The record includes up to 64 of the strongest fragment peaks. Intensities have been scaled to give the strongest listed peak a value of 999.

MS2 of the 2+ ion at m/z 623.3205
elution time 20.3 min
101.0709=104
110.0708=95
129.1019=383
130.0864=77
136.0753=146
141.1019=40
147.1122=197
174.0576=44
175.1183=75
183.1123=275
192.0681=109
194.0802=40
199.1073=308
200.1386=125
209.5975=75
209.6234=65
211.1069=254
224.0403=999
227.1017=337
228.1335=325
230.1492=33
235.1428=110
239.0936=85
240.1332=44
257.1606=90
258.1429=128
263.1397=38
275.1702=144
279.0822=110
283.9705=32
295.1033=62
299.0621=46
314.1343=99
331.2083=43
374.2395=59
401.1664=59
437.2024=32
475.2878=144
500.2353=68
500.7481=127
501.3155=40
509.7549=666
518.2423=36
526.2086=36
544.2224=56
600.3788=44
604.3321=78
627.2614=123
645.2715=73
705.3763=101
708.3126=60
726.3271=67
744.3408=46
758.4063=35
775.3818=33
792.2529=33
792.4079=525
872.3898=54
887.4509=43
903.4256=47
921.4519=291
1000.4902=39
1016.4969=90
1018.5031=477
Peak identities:
mz,ion
147.1122,y_1 +K
275.1702,y_2 +Q
374.2395,y_3 +V
475.2878,y_4 +T
604.3321,y_5 +E
705.3763,y_6 +T
792.4079,y_7 +S
921.4519,y_8 +E
1018.5031,y_9 +P
509.7549,y_9^2+
228.1335,b_2 +LN
872.3898,b_8
129.1019,y_1-H2O
130.0864,y_1-NH3
257.1606,y_2-H2O
258.1429,y_2-NH3
775.3818,y_7-NH3
1000.4902,y_9-H2O
500.7481,y_9-H2O^2+
211.1069,b_2-NH3
437.2024,b_4-NH3
200.1386,a_2
199.1073,int PE-CO
227.1017,int PE
314.1343,int PES
544.2224,int PESTE
645.2715,int PESTET
101.0709,imm(Q)
Leading candidate: LNPESTETVQK, probability 0.99
PTMs: none | Theoretical neutral mass: 1244.6248 Da | Mass error: +1.3 ppm | Intensity explained: 61% | Neutral mass: 1244.626 Da | Order taken from the database: L1-N2

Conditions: The protein sample was treated with trypsin for digestion. Mass spectrometer used: Q Exactive HF.